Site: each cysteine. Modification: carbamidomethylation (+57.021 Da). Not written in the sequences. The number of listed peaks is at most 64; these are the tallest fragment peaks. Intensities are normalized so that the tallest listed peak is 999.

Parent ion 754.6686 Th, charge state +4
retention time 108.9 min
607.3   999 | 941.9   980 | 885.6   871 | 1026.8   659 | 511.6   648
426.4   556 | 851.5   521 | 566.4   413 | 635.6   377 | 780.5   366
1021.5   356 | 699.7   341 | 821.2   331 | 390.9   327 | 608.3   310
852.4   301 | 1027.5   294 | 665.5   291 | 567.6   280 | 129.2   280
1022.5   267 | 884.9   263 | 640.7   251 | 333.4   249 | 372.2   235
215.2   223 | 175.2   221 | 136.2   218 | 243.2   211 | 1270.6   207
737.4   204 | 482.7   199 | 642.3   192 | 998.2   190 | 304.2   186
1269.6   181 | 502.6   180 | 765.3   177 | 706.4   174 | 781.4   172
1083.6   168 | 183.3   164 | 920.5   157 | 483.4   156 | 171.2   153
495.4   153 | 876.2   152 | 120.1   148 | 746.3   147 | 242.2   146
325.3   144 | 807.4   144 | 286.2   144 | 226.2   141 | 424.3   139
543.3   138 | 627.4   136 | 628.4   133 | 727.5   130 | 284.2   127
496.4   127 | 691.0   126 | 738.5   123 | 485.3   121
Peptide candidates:
1. [Delta:H(2)C(2)]-KAVVAAVDALGLLEEIKPHDLTVPYGDR 45%
Fragment assignments:
- 607.3: y5
- 941.9: y16(2+)
- 1026.8: y18(2+)
- 511.6: b11(2+)
- 426.4: b9(2+)
- 851.5: b9
- 566.4: b6
- 635.6: y11(2+)
- 780.5: b8
- 1021.5: b11
- 699.7: b20(3+) or y12(2+)
- 390.9: b8(2+)
- 608.3: y5 isotope
- 852.4: b9 isotope
- 665.5: b7
- 1022.5: b11 isotope
- 333.4: b7(2+)
- 175.2: y1
- 136.2: immonium Y
- 737.4: b21(3+)
- 998.2: y17(2+)
- 304.2: y5(2+)
- 1269.6: y11
- 706.4: y6
- 781.4: b8 isotope
- 920.5: y8
- 495.4: b5
- 746.3: y20(3+)
- 325.3: b3
- 807.4: y7
- 226.2: b2
- 424.3: b4

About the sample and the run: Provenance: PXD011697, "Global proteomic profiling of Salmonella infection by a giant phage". Recorded for this sample: organism: Salmonella enterica serovar Typhimurium; material: cells; medium: M9CA medium with glucose. The digestion used trypsin. MS used: Orbitrap Fusion Lumos. Fragment tolerance: 0.5 m/z.